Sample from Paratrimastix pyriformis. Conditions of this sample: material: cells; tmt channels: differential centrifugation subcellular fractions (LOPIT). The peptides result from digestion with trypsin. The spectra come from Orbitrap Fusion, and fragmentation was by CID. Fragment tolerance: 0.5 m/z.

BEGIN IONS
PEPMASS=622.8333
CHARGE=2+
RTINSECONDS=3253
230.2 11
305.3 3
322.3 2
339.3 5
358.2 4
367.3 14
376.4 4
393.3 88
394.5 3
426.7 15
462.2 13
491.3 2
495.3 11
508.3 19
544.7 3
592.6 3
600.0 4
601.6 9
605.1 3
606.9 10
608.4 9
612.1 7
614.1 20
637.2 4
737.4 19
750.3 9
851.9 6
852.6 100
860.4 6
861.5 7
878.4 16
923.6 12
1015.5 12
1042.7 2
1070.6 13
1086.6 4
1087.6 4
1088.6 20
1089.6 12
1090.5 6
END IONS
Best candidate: [+229.1629]-HQIEDAFR
Match confidence: high, 99%
Mods: a TMT 6/10/11-plex tag on the N-terminus
Molecular formula: C52[13C]4H86N15[15N]O16
Theoretical neutral mass: 1243.6512 Da
Backbone bonds with an ion: 7 of 7
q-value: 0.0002
Observed mass: 1243.652 Da
Assigned peaks: y2-NH3 at 305.3 | y2 at 322.3 | a1 at 339.3 | b1 at 367.3 | y3 at 393.3 | y3 iso1 at 394.5 | b5(2+) at 426.7 | b6(2+) at 462.2 | y4-NH3 at 491.3 | b2 at 495.3 | y4 at 508.3 | b3 at 608.4 | parent-H2O(2+) at 614.1 | y5 at 637.2 | b4 at 737.4 | y6 at 750.3 | b5 at 852.6 | y7-H2O at 860.4 | y7-NH3 at 861.5 | y7 at 878.4 | b6 at 923.6 | a7 at 1042.7 | b7 at 1070.6